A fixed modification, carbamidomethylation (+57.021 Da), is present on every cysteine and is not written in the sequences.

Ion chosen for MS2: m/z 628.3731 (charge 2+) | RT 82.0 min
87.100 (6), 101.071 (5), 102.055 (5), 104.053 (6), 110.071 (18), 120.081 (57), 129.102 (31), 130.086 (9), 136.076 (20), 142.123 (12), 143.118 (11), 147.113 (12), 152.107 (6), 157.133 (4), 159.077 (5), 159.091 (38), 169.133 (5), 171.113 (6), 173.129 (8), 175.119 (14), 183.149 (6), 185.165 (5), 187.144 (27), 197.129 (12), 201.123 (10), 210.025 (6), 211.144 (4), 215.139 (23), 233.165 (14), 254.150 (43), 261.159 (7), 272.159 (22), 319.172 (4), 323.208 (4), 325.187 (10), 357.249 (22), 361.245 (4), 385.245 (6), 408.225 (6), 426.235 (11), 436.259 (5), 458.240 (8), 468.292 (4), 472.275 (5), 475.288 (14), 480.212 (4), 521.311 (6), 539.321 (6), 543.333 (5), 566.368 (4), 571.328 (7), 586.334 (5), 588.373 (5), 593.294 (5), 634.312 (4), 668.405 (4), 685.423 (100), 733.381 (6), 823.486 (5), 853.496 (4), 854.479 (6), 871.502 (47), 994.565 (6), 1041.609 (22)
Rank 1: LTGLWPINTLK
Confidence: 99%
Next best: -
Elemental formula: C60H98N14O15 | Calculated mass: 1254.7336 Da | Matched intensity: 67% | Bonds covered: 8 of 10 | Protein match: Beta-2-glycoprotein 1 (APOH, P02749) | Residues: 68-78 | Observed mass: 1254.732 Da
Explained peaks: y1 +K at 147.113, y3 +TL at 361.245, y4 +N at 475.288, y5 +I at 588.373, y6 +P at 685.423, y7 +W at 871.502, y7^2+ at 436.259, y9 +GL at 1041.609, y9^2+ at 521.311, b2 +LT at 215.139, b3 +G at 272.159, b4 +L at 385.245, b5 +W at 571.328, y1-18 at 129.102, y1-17 at 130.086, y6-17 at 668.405, y7-18 at 853.496, y7-17 at 854.479, b2-18 at 197.129, b3-18 at 254.150, a2 at 187.144, a4 at 357.249, a5 at 543.333, int. GL-28 at 143.118, int. TG at 159.077, int. GL at 171.113, int. PI-28 at 183.149, int. PI at 211.144, int. PIN at 325.187, int. PINT at 426.235, int. TGLW at 458.240, int. PINTL at 539.321, Imm-W at 159.091

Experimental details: Species of origin: Homo sapiens. Sample details: material: lung tissue; clinical group: lung adenocarcinoma tumor; method: nanoLC-MS/MS, Q Exactive Plus, data-dependent, label-free. The experiment used HCD for fragmentation.